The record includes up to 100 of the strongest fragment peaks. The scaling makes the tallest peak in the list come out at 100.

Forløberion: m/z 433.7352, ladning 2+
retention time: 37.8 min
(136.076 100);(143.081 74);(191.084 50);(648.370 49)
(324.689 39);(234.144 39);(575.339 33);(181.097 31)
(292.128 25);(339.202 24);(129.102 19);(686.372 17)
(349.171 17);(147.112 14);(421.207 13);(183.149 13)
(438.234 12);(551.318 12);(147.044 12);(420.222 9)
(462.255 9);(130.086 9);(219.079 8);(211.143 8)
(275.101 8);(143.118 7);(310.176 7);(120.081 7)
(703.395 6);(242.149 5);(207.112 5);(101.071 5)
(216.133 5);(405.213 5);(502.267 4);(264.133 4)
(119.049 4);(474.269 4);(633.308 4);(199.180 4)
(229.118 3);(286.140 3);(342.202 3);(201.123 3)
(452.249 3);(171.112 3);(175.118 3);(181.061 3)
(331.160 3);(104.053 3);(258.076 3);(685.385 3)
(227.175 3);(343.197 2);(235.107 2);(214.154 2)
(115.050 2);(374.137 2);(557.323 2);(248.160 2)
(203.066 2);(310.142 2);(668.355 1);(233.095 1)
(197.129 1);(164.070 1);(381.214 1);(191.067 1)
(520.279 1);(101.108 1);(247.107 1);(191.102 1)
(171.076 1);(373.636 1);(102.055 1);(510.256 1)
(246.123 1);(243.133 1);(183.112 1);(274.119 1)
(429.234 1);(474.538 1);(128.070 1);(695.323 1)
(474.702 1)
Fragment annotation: y1 147.112 | y2 234.144 | y3 349.171 | y4 462.255 | y5 575.339 | y6 703.395 | b2 292.128 | b3 405.213 | y1-H2O 129.102 | y1-NH3 130.086 | y2-H2O 216.133 | y3-H2O 331.160 | y5-H2O 557.323 | y6-H2O 685.385 | y6-NH3 686.372 | y6-H2O 2+ 343.197 | b2-H2O 274.119 | b2-NH3 275.101 | a2 264.133 | internal LID 342.202 | internal LIDS 429.234 | immonium Q 101.071 | immonium K 101.108 | immonium Y 136.076
Candidate: YQLIDSK
P(correct): 0.80
Other possibilities: YQLLDSK, 0.20
Neutral mass: 865.456 Da

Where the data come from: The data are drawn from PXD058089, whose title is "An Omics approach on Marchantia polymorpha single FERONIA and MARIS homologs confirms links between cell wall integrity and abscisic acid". Derived from Marchantia polymorpha. Recorded for this sample: run type: fraction series; material: thallus with rhizoids; pooled conditions: Tak-1, Tak-2, Mpfer-1, Mpmri-1; extract: strong cation exchange fractionation; fraction: SCX fraction 5. Digestion enzyme: trypsin. Data were collected with HCD fragmentation on Q Exactive Plus.